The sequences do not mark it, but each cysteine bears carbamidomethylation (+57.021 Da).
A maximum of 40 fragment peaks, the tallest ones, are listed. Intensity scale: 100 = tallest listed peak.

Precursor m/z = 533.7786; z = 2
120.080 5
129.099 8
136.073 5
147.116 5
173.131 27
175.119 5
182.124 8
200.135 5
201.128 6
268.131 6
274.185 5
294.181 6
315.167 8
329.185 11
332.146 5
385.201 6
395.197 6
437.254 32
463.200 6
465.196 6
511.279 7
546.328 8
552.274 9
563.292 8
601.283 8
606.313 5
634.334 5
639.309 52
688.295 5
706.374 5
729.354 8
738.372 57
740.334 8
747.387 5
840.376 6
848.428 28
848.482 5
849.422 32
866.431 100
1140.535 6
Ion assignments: {"y1 +R": 175.119, "y2 +V": 274.185, "y3 +Y": 437.254, "y4 +D": 552.274, "y5 +S": 639.309, "y6 +V": 738.372, "y7 +Q": 866.431, "b3 +TVQ": 329.185, "y4-NH3(2+)": 268.131, "y7-H2O": 848.428, "y7-NH3": 849.422, "a2": 173.131, "internal-QVS": 315.167, "internal-VSDY": 465.196, "imm. Y": 136.073}
ID: TVQVSDYVR
Match confidence: very strong
Elemental formula: C46H75N13O16 | Precursor error: -2.6 ppm | Matched intensity: 71% | Precursor neutral mass: 1065.543 Da | Order not fixed by the main ion series: T1-V2

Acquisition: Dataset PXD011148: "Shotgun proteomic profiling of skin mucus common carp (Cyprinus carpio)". Source organism: Cyprinus carpio. Sample conditions: material: skin mucus; treatment: non-exposed control; group: non-exposed control. The peptides come from proteins digested with trypsin. Recorded on TripleTOF 5600.